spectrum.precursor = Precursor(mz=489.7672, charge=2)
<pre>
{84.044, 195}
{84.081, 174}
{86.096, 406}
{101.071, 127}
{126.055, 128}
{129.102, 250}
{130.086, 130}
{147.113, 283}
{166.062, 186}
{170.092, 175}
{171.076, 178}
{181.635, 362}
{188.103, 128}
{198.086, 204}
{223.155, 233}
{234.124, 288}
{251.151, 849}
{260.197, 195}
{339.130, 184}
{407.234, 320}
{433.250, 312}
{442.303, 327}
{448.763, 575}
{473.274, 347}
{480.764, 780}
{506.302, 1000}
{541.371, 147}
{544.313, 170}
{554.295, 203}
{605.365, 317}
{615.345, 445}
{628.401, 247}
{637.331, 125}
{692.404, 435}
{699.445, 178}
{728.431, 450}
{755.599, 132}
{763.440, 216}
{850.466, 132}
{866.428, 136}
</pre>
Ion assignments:
* 147.113 = y1
* 260.197 = y2
* 407.234 = y3
* 506.302 = y4
* 605.365 = y5
* 692.404 = y6
* 763.440 = y7
* 850.466 = y8
* 129.102 = y1-18
* 130.086 = y1-17
* 442.303 = y4-64
* 541.371 = y5-64
* 628.401 = y6-64
* 699.445 = y7-64
* 198.086 = b2-18
* 554.295 = b6-18
* 101.071 = a1
* 188.103 = a2
* 480.764 = precursor-18^2+
* 84.044 = imm Q-17
* 84.081 = imm K-17
* 86.096 = imm L/I
Proposed sequence: QSASVVM(ox)IK
ID confidence: secure
Other contenders: n/a
Molecular formula: C41H75N11O14S
Calculated mass: 977.5216 Da
Precursor mass error: -1.8 ppm
Share of listed intensity explained: 55%
Bonds covered: 8 of 8
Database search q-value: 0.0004
Measured neutral mass: 977.520 Da
Order not shown by the fragments: none

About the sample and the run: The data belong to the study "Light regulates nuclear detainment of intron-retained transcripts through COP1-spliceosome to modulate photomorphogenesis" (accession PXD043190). Biological source: Arabidopsis thaliana. Experimental condition: genotype: DCS3 overexpression (HA tag); treatment: immunoprecipitation bait DCS3 (HA tag). Digestion protease: trypsin. Instrument: Orbitrap Fusion, HCD.